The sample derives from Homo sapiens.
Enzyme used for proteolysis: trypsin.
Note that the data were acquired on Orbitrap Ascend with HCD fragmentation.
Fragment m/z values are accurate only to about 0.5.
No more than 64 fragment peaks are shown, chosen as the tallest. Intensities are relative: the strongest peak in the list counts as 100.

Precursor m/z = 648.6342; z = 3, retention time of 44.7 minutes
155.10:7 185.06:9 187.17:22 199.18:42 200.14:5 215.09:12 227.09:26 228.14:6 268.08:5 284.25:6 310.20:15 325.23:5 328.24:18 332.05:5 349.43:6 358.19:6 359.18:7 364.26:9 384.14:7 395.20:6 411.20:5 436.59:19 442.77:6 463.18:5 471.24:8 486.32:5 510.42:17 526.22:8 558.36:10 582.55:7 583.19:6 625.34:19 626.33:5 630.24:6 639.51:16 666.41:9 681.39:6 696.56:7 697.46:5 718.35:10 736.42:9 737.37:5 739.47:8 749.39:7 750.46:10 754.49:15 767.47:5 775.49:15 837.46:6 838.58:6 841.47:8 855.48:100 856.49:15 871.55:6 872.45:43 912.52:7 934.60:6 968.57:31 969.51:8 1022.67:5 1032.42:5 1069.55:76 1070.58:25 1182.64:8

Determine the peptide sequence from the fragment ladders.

The precursor appears at m/z 648.6342 with charge 3+; its neutral mass is 1942.881 Da.

The y-ion series, read from the C-terminus, with a start of 19.018 (water plus a proton):
y 185.06: +166.04 = an open gap
y 471.24: +286.18 = an open gap
y 558.36: +87.12 = S
y 718.35: +159.99 = C(+57.02)
y 775.49: +57.14 = G
y 872.45: +96.96 = P
y 1032.42: +159.97 = C(+57.02)
What remains between the final y ion and the whole peptide (MH+)? 911.47 = an open gap

b ladder (N-terminus first), start = proton (1.007):
b2 227.09: +226.08 = a gap that could be E + P, or L/I + L/I
b3 364.26: +137.17 = H
b4 463.18: +98.92 = V
b6 681.39: +218.21 = a gap that could be A + F, or A + M(+15.99), or M + S
b7 841.47: +160.08 = C(+57.02)
b8 912.52: +71.05 = A

Partial sequence: <226.08>HV<218.21>C(cam)AC(cam)PGC(cam)S<286.18><166.04>.

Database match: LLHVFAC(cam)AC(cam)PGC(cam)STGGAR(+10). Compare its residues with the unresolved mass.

Gap 226.08 -> LL (226.168)
Gap 218.21 -> FA (218.106)
Gap 286.18 -> TGGA (286.128)
Gap 166.04 -> R(+10) (166.109)
Whole peptide: calculated 1942.884 Da, measured 1942.881.

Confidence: 99%
Fragment assignments:
y1: 185.06
y5: 471.24
y6: 558.36
y7: 718.35
y8: 775.49
y9: 872.45
y9 2+: 436.59
y10: 1032.42
b2: 227.09
b3: 364.26
b4: 463.18
b6: 681.39
b7: 841.47
b8: 912.52
b17-H2O 2+: 871.55
a2: 199.18